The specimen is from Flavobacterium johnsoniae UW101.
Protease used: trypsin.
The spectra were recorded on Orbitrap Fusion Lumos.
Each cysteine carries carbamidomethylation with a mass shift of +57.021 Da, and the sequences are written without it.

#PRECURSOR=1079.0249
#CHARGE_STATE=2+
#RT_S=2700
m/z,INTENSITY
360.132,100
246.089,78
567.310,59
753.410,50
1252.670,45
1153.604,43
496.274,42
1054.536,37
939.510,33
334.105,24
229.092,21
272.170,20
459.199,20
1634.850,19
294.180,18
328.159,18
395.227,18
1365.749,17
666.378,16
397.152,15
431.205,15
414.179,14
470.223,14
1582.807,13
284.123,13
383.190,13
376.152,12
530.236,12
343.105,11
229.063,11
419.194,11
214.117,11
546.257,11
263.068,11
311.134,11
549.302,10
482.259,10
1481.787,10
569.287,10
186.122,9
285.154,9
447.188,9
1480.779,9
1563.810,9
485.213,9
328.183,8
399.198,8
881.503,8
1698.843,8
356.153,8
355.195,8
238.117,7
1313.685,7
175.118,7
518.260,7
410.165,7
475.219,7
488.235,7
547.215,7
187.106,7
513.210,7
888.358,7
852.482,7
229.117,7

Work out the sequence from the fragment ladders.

For precursor m/z 1079.0249 and charge 2+: neutral mass 2156.035 Da.

From the C-terminus, the y series, with water plus one proton (19.018) as its origin:
y2 294.180: +275.162 = perhaps F + K (order unknown)
y3 395.227: +101.047 = T
y4 496.274: +101.047 = T
y5 567.310: +71.036 = A
y6 666.378: +99.068 = V
y7 753.410: +87.032 = S
y8 852.482: +99.072 = V
y9 939.510: +87.028 = S
y10 1054.536: +115.026 = D
y11 1153.604: +99.068 = V
y12 1252.670: +99.066 = V
y13 1365.749: +113.079 = L/I
y14 1480.779: +115.030 = D
y16 1698.843: +218.064 = perhaps A + M(+15.99), or M + S (order unknown)
What remains between the final y ion and the whole peptide (MH+)? 458.20 = unidentified residues

Reading from the N-terminal end, the b series starts at a proton (1.007):
b2 246.089: +245.082 = perhaps M + N (order unknown)
b3 360.132: +114.043 = N
b4 459.199: +99.067 = V
b5 530.236: +71.037 = A

Between the cleavages of b 530.236 and y 1480.779, by the precursor mass: 147.03 = M(+15.99)

What the steps support is (245.082 Da)NVAM(+15.99)DLVVDSVSVATT(275.162 Da); they leave the rest open. Mass does not tell L from I, so L stands for either.

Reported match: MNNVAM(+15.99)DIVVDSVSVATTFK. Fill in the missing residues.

245.082 Da is MN, whose residues add up to 245.083.
275.162 Da is FK, whose residues add up to 275.163.
The peptide's calculated mass is 2156.049 Da.

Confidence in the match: 0.99
Fragment assignments:
| m/z | ion |
|---|---|
| 360.132 | b3 |
| 246.089 | b2 |
| 567.310 | y5 |
| 753.410 | y7 |
| 1252.670 | y12 |
| 1153.604 | y11 |
| 496.274 | y4 |
| 1054.536 | y10 |
| 939.510 | y9 |
| 334.105 | int. AM(+15.99)D |
| 229.092 | int. NN |
| 459.199 | b4 |
| 1634.850 | y16-CH4SO |
| 294.180 | y2 |
| 328.159 | int. NNV |
| 395.227 | y3 |
| 1365.749 | y13 |
| 666.378 | y6 |
| 431.205 | a4 |
| 376.152 | int. M(+15.99)DI |
| 530.236 | b5 |
| 343.105 | b3-NH3 |
| 229.063 | b2-NH3 |
| 214.117 | int. NV |
| 263.068 | int. M(+15.99)D |
| 549.302 | y5-H2O |
| 1481.787 | y14 13C |
| 186.122 | int. NV-CO |
| 285.154 | int. NVA |
| 447.188 | int. AM(+15.99)DI |
| 1480.779 | y14 |
| 1563.810 | y15-CH4SO |
| 328.183 | int. DIV |
| 399.198 | int. NNVA |
| 1698.843 | y16 |
| 475.219 | int. M(+15.99)DIV |
| 187.106 | int. SV |
| 513.210 | b5-NH3 |
| 888.358 | b8-NH3 |
| 852.482 | y8 |
| 229.117 | int. DI |